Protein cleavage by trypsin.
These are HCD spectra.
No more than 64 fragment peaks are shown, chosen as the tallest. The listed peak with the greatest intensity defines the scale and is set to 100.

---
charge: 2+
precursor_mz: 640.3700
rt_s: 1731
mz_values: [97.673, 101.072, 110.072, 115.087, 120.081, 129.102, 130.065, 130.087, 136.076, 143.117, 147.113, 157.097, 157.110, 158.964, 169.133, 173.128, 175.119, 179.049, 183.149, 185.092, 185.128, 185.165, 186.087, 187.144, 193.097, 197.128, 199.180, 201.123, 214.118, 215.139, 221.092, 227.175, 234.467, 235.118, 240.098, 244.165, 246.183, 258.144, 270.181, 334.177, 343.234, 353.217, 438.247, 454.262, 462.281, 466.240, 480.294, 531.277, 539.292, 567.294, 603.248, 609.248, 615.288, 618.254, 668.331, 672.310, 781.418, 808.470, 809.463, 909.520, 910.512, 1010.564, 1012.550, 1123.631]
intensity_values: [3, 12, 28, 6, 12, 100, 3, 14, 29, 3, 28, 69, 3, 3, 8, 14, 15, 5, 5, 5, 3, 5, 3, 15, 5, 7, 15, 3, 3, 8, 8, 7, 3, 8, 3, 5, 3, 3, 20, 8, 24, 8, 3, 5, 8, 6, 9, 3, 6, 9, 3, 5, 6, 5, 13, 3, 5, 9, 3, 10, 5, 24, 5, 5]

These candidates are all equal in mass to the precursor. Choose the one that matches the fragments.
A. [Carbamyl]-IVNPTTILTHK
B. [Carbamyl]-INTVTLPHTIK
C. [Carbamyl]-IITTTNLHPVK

Choice C ([Carbamyl]-IITTTNLHPVK). How many b and y ions match? 3 for A, 3 for B and 10 for C.

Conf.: near certain
Ion assignments:
* 147.113 = y1
* 246.183 = y2
* 343.234 = y3
* 480.294 = y4
* 808.470 = y7
* 909.520 = y8
* 1010.564 = y9
* 1123.631 = y10
* 157.097 = b1
* 270.181 = b2
* 130.087 = y1-NH3
* 462.281 = y4-H2O
* 353.217 = b3-H2O
* 454.262 = b4-H2O
* 129.102 = a1
* 169.133 = internal-PV-CO
* 187.144 = internal-IT-CO
* 197.128 = internal-PV
* 215.139 = internal-IT
* 235.118 = internal-HP
* 466.240 = internal-TNLH
* 110.072 = Imm-H